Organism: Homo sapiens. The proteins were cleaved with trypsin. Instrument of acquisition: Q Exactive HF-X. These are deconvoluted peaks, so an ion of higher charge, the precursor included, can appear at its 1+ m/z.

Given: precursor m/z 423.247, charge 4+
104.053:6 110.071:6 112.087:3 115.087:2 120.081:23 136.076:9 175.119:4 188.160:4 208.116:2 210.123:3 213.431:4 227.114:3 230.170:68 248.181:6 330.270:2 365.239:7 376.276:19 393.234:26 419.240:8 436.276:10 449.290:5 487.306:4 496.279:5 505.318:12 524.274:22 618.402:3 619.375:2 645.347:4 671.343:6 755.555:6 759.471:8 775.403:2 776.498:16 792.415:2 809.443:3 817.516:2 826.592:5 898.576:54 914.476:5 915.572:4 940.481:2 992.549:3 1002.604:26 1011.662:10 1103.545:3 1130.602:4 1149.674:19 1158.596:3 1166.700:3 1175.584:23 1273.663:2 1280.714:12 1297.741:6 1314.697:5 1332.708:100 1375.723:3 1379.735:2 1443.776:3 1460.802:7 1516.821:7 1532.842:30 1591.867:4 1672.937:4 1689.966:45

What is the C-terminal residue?
Residue: lysine (K).

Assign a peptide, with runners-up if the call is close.
[+229.1629]-YMFSRPFRK[+229.1629]
Estimated probability: 99%

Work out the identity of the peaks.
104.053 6 Imm-M
110.071 6 n/a
112.087 3 Imm-R-NH3
115.087 2 n/a
120.081 23 Imm-F
136.076 9 Imm-Y
175.119 4 n/a
188.160 4 n/a
208.116 2 n/a
210.123 3 n/a
213.431 4 n/a
227.114 3 n/a
230.170 68 intact tag
248.181 6 n/a
330.270 2 n/a
365.239 7 a1
376.276 19 y1
393.234 26 b1
419.240 8 n/a
436.276 10 n/a
449.290 5 n/a
487.306 4 n/a
496.279 5 a2
505.318 12 n/a
524.274 22 b2
618.402 3 n/a
619.375 2 n/a
645.347 4 n/a
671.343 6 b3
755.555 6 n/a
759.471 8 y4-NH3
775.403 2 n/a
776.498 16 y4
792.415 2 n/a
809.443 3 n/a
817.516 2 n/a
826.592 5 n/a
898.576 54 n/a
914.476 5 b5
915.572 4 y5-NH3
940.481 2 n/a
992.549 3 n/a
1002.604 26 y6-NH3
1011.662 10 n/a
1103.545 3 n/a
1130.602 4 a7
1149.674 19 y7-NH3
1158.596 3 b7
1166.700 3 y7
1175.584 23 n/a
1273.663 2 n/a
1280.714 12 y8-NH3
1297.741 6 y8
1314.697 5 b8
1332.708 100 n/a
1375.723 3 n/a
1379.735 2 n/a
1443.776 3 n/a
1460.802 7 n/a
1516.821 7 n/a
1532.842 30 n/a
1591.867 4 n/a
1672.937 4 n/a
1689.966 45 parent

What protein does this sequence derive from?
Large ribosomal subunit protein eL21 (RPL21, P46778), residues 13 to 21.

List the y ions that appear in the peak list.
y1, y4, y7 and y8.